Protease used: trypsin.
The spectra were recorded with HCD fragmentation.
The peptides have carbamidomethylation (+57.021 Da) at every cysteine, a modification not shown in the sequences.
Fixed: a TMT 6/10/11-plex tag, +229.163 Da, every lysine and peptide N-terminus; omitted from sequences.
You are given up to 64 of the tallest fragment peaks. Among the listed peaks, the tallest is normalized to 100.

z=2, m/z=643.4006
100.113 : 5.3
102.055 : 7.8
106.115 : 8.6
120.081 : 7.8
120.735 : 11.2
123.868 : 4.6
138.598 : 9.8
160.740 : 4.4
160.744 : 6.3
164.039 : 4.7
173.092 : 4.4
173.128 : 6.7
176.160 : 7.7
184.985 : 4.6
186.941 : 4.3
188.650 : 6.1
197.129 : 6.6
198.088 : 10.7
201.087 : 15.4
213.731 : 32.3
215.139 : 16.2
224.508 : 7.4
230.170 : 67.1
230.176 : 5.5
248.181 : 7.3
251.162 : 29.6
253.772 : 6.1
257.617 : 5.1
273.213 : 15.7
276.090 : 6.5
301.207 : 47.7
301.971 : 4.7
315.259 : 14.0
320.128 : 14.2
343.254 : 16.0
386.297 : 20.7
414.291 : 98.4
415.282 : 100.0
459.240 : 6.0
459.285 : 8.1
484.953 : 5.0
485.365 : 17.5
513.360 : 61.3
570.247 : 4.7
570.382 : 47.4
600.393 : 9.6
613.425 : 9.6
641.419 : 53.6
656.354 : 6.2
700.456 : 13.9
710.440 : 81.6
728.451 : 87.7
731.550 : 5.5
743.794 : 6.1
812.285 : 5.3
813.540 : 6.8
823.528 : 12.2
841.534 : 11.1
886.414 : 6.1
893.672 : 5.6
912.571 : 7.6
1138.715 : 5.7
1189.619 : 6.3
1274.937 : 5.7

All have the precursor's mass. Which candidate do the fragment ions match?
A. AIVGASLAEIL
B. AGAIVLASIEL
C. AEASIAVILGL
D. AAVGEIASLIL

Result: A, AIVGASLAEIL.

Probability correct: 99%
Fragment matches: 102.055 [imm. E], 173.092 [internal AE-CO], 201.087 [internal AE], 230.170 [intact tag], 273.213 [a(1)], 301.207 [b(1)], 386.297 [a(2)], 414.291 [b(2)], 485.365 [a(3)], 513.360 [b(3)], 570.382 [b(4)], 613.425 [a(5)], 641.419 [b(5)], 700.456 [a(6)], 710.440 [b(6)-H2O], 728.451 [b(6)], 813.540 [a(7)], 823.528 [b(7)-H2O], 841.534 [b(7)], 912.571 [b(8)]